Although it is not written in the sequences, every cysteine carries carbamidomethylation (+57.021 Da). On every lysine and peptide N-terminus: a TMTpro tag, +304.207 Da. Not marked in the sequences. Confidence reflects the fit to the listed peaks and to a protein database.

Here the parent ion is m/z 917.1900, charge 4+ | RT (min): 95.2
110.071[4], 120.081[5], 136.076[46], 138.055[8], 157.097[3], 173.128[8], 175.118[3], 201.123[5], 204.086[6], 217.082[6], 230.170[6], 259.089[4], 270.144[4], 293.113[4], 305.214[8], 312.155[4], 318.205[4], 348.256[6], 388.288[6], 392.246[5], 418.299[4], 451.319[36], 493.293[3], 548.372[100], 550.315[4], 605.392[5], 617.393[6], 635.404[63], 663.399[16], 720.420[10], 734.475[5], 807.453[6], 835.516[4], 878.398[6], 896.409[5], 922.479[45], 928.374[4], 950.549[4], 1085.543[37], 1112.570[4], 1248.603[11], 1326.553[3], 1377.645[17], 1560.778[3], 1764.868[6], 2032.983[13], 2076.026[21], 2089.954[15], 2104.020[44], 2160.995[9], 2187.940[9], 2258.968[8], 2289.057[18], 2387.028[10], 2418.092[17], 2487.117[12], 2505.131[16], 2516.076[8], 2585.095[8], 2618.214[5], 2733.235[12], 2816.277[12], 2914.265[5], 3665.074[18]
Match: STGLGSDYYELS(ph)DSRGN(deam)AQESLDTVSPK (strong, 90%)
Precursor error: +0.8 ppm
From protein: Microtubule-associated protein 2 (Map2, P15146)
Position in protein: 585-612
Precursor neutral mass: 3664.731 Da
Residues the ladder does not order: L11-N17, S21-L22
What each peak is: 136.076 immonium Y | 173.128 internal-SL-28 | 201.123 internal-SL | 217.082 internal-ES | 293.113 internal-YE | 305.214 tag ion | 318.205 y3^2+ | 392.246 b1 | 451.319 y1 | 493.293 b2 | 548.372 y2 | 550.315 b3 | 617.393 y3-18 | 635.404 y3 | 663.399 b4 | 720.420 b5 | 734.475 y4 | 807.453 b6 | 835.516 y5 | 922.479 b7 | 950.549 y6 | 1085.543 b8 | 1248.603 b9 | 1377.645 b10 | 2089.954 b17-98 | 2160.995 b18-98 | 2187.940 b17 | 2258.968 b18 | 2387.028 b19 | 2505.131 b21-98 | 2516.076 b20 | 2585.095 b21-18 | 2618.214 b22-98 | 2733.235 b23-98 | 2914.265 b24-18

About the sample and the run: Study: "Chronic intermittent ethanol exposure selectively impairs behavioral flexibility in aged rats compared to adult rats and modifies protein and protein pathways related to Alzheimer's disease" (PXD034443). This sample is of Rattus norvegicus origin. Conditions of this sample: material: hippocampus; time: aged (70 weeks old at start); extract: phosphopeptide enrichment; tmt mix: ethanol gavage and water gavage rats; fraction: 4. The protease here was trypsin. Analysis was carried out on Q Exactive HF.